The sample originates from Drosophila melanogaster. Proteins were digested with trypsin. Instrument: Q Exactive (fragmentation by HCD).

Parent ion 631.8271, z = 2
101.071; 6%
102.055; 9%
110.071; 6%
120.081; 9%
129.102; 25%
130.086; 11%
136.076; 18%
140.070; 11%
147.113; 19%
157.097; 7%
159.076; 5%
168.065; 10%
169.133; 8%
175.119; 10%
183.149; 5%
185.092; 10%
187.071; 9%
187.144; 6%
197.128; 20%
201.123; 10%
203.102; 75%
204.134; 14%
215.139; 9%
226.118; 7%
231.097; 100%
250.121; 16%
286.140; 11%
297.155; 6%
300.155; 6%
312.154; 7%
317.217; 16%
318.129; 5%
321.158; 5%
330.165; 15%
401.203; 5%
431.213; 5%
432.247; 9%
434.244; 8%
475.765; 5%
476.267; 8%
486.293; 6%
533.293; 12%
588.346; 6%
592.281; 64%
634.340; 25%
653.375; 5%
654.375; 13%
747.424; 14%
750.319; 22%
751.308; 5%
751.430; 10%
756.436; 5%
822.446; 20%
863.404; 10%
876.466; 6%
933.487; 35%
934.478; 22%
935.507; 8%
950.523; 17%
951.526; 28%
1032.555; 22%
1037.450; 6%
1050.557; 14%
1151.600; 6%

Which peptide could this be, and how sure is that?
TEVGEITTDLGK
Certainty: 99%

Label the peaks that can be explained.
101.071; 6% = unknown
102.055; 9% = immonium E
110.071; 6% = unknown
120.081; 9% = unknown
129.102; 25% = y(1)-18
130.086; 11% = y(1)-17
136.076; 18% = unknown
140.070; 11% = unknown
147.113; 19% = y(1)
157.097; 7% = internal VG
159.076; 5% = internal GE-28
168.065; 10% = unknown
169.133; 8% = unknown
175.119; 10% = unknown
183.149; 5% = unknown
185.092; 10% = unknown
187.071; 9% = internal GE
187.144; 6% = internal IT-28
197.128; 20% = internal IT-18
201.123; 10% = unknown
203.102; 75% = a(2)
204.134; 14% = y(2)
215.139; 9% = internal IT
226.118; 7% = unknown
231.097; 100% = b(2)
250.121; 16% = unknown
286.140; 11% = internal EVG
297.155; 6% = unknown
300.155; 6% = internal GEI
312.154; 7% = b(3)-18
317.217; 16% = y(3)
318.129; 5% = internal TTD
321.158; 5% = unknown
330.165; 15% = b(3)
401.203; 5% = internal GEIT
431.213; 5% = internal ITTD
432.247; 9% = y(4)
434.244; 8% = unknown
475.765; 5% = unknown
476.267; 8% = unknown
486.293; 6% = unknown
533.293; 12% = y(5)
588.346; 6% = unknown
592.281; 64% = unknown
634.340; 25% = y(6)
653.375; 5% = unknown
654.375; 13% = unknown
747.424; 14% = y(7)
750.319; 22% = unknown
751.308; 5% = unknown
751.430; 10% = unknown
756.436; 5% = unknown
822.446; 20% = unknown
863.404; 10% = unknown
876.466; 6% = y(8)
933.487; 35% = y(9)
934.478; 22% = unknown
935.507; 8% = unknown
950.523; 17% = unknown
951.526; 28% = unknown
1032.555; 22% = y(10)
1037.450; 6% = unknown
1050.557; 14% = unknown
1151.600; 6% = unknown

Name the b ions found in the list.
b2 and b3.

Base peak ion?
At m/z 231.097: b(2), corresponding to the first 2 residues (TE), charge 1+.

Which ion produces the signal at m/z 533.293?
The ion y(5) gives the peak at m/z 533.293; it corresponds to the last 5 residues (TDLGK), charge 1+.